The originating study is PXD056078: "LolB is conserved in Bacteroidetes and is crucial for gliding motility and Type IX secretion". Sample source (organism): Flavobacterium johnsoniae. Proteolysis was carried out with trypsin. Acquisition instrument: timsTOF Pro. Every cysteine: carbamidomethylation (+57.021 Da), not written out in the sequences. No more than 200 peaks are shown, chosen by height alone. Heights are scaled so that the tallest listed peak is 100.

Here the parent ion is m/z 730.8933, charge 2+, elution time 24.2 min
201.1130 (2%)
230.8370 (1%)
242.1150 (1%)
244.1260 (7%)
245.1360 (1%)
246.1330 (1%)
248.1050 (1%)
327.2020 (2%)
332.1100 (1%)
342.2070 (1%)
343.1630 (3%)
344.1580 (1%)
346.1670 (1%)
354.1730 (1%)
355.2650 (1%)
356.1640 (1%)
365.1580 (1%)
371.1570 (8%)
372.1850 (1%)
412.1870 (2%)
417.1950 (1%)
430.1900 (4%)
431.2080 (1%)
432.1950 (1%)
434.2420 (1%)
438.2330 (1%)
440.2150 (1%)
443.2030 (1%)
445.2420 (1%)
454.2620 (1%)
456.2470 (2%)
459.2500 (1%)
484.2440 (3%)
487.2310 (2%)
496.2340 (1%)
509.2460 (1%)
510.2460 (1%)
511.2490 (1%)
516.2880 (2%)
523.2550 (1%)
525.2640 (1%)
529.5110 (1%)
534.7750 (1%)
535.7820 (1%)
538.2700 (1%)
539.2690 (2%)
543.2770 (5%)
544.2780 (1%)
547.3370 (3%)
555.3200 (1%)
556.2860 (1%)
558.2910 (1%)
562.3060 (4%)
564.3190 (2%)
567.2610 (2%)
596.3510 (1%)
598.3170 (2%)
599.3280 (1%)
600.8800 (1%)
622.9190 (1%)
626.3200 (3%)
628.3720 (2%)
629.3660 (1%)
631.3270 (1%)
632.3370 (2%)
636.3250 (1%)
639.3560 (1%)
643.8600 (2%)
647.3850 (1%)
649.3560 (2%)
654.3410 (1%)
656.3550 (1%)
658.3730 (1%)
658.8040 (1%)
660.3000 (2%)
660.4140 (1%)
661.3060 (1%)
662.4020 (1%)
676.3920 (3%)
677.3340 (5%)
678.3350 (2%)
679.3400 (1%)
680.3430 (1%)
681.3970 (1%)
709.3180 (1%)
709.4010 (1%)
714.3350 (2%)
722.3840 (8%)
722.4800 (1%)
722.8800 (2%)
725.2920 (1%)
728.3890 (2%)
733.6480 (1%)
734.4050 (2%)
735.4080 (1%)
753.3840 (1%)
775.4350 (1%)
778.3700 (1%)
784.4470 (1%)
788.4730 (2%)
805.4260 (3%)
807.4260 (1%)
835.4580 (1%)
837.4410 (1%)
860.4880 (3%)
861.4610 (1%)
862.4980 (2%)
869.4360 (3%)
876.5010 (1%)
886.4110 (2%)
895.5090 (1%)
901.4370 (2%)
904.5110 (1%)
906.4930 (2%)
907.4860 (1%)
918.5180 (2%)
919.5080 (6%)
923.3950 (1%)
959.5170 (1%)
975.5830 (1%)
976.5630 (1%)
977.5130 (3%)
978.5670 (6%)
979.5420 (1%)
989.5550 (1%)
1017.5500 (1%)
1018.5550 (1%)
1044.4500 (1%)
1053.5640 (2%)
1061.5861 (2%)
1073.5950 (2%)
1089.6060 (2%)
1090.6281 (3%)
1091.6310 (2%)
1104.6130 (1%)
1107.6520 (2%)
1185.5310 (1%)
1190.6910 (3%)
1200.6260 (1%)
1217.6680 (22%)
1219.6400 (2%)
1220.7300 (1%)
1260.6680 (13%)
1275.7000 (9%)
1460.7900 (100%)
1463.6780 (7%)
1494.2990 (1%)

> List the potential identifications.
- TVNDLLKPAHQPQ | almost certain

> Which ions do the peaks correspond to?
244.1260 [y2]; 343.1630 [internal NDL]; 372.1850 [y3]; 412.1870 [b4-H2O]; 430.1900 [b4]; 456.2470 [internal NDLL]; 509.2460 [y4]; 525.2640 [b5-H2O]; 543.2770 [b5]; 544.2780 [b5 isotope]; 649.3560 [b12-NH3 2+]; 656.3550 [b6]; 660.3000 [y6-NH3]; 661.3060 [y6-NH3 isotope]; 677.3340 [y6]; 678.3350 [y6 isotope]; 679.3400 [y6 2nd isotope]; 680.3430 [y6 3rd isotope]; 722.3840 [precursor-NH3 2+]; 722.8800 [precursor-NH3 2+ isotope]; 784.4470 [b7]; 805.4260 [y7]; 918.5180 [y8]; 1089.6060 [b10]; 1200.6260 [b11-NH3]; 1217.6680 [b11]; 1260.6680 [y11]; 1460.7900 [precursor]

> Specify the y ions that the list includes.
y2, y3, y4, y6, y7, y8 and y11.

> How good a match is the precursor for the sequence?
The calculated m/z comes out at 730.8964, for an error of -4.3 ppm.

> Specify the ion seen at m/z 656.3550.
At m/z 656.3550 the ion is b6, which denotes the first 6 residues (TVNDLL), charge 1+.

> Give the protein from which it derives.
ATPase (BKM63_08920, A0A1J7CN11), residues 693 to 705; the same sequence is also encoded elsewhere (other genes: 1).